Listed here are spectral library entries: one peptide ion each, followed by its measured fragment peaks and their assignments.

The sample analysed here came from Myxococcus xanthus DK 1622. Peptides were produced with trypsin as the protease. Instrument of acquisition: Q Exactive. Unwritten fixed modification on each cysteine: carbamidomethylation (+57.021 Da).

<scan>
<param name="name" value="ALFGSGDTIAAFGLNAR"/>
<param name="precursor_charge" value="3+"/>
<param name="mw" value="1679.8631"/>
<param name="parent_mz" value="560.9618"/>
<MZ>120.081 143.081 145.061 157.134 158.093 175.119 177.102 185.128 186.089 191.118 205.097 208.105 215.139 219.112 227.385 246.156 257.186 258.189 260.088 260.220 261.125 266.175 274.101 276.134 284.186 317.109 326.145 332.198 339.190 343.127 343.174 360.199 361.136 400.148 418.156 456.205 458.241 464.178 473.284 476.249 513.284 530.305 531.237 547.215 565.224 584.268 602.277 648.297 650.310 660.303 677.372 678.387 713.322 721.354 731.333 748.409 749.347 819.447 844.423 862.434 863.433 915.457 932.528 1033.576</MZ>
<rel_int>100.0 2.5 1.5 47.7 1.2 11.7 1.7 28.3 1.6 8.5 6.5 1.3 1.5 2.2 1.9 5.4 15.0 24.7 2.0 1.2 1.9 4.1 1.2 2.1 24.2 5.4 1.2 2.1 10.9 2.0 5.5 14.9 1.8 1.7 2.3 1.4 1.4 7.6 14.1 1.3 1.4 80.9 1.6 5.7 4.2 1.7 1.6 1.8 1.4 1.9 49.7 14.1 4.4 1.7 14.8 42.0 9.2 43.6 2.0 1.5 1.9 2.4 5.4 3.8</rel_int>
<ion>"F immonium" "internal-AA" "internal-GS" "a2" "y1-NH3" "y1" "internal-FG-CO" "b2" "internal-NA" "internal-AF-CO" "internal-FG" "" "internal-TI" "internal-AF" "" "y2" "" "" "internal-SGD" "" "" "" "internal-GDT" "internal-AFG" "" "internal-GSGD" "" "b3" "y6²⁺" "" "y3-NH3" "y3" "internal-SGDT" "" "" "" "b5-H2O" "" "y4" "b5" "y5-NH3" "y5" "" "" "" "" "" "b7" "" "" "y6" "" "" "a8" "b8-H2O" "y7" "b8" "y8" "b9-H2O" "b9" "" "b10-H2O" "y9" "y10"</ion>
</scan>
Match probability: 0.99